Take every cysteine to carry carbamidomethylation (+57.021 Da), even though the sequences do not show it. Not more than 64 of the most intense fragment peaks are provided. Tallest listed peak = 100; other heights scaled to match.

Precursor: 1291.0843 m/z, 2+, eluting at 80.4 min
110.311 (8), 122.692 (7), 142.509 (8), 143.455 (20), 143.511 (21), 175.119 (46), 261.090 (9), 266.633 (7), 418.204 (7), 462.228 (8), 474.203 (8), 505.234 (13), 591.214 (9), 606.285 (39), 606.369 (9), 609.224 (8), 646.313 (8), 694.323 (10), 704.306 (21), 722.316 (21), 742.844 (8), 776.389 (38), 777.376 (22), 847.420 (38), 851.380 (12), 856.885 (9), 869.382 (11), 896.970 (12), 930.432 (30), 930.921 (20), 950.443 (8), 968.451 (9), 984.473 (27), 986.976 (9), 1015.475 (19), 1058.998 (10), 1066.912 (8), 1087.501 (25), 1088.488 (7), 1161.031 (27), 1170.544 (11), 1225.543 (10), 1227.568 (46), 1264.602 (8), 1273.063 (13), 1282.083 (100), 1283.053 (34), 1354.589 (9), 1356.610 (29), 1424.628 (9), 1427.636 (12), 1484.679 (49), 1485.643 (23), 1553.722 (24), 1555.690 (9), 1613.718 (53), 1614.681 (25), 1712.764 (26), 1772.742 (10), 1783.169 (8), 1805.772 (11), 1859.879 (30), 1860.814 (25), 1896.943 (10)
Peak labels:
175.119 → y1 +R
418.204 → y3 +QD
505.234 → y4 +S
606.285 → y5 +T
776.389 → y7 +GI
847.420 → y8 +A
984.473 → y9 +H
1170.544 → y11 +GE
1227.568 → y12 +G
1356.610 → y13 +E
1427.636 → y14 +A
1484.679 → y15 +G
742.844 → y15²⁺
1613.718 → y16 +E
1712.764 → y17 +V
856.885 → y17²⁺
1859.879 → y18 +F
930.432 → y18²⁺
986.976 → y19²⁺ +I
1015.475 → y20²⁺ +G
1058.998 → y21²⁺ +S
1087.501 → y22²⁺ +G
1161.031 → y23²⁺ +F
261.090 → b2 +EM
609.224 → b6
722.316 → b7 +I
869.382 → b8 +F
968.451 → b9 +V
1225.543 → b12 +EGA
1354.589 → b13 +E
1805.772 → b18
591.214 → b6-H2O
704.306 → b7-H2O
851.380 → b8-H2O
950.443 → b9-H2O
694.323 → a7
1282.083 → precursor-H2O²⁺
Peptide: EMFGSGIFVEGAEGGEHAGITSQDR, very high, 99%
Mods: none | Calculated mass: 2580.1551 Da | Share of listed intensity explained: 70% | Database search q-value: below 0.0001

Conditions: The origin of the sample is Marchantia polymorpha. The sample: run type: fraction series; material: thallus with rhizoids; pooled conditions: Tak-1, Tak-2, Mpfer-1, Mpmri-1; extract: strong cation exchange fractionation; fraction: SCX fraction 8. Protease: trypsin. Acquisition: HCD on Q Exactive Plus.